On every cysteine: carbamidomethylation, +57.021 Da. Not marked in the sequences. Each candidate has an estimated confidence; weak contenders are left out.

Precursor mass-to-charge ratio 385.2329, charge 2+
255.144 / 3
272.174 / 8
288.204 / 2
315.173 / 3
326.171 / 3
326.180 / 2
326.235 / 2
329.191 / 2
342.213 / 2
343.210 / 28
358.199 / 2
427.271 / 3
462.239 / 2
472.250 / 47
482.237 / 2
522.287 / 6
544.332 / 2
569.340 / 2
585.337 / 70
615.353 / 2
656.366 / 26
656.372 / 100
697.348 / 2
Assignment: IAIEAPR
Conf.: moderate, 80%
Runners-up: LALEAPR, very low, 20%
I/L variants: identical fragment masses.
Annotated peaks (top candidate): 255.144 y2-NH3, 272.174 y2, 326.180 y3-NH3, 343.210 y3, 472.250 y4, 585.337 y5, 656.372 y6

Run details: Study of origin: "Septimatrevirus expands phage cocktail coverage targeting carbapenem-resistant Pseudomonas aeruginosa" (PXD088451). enzyme=trypsin. Data acquired on timsTOF HT.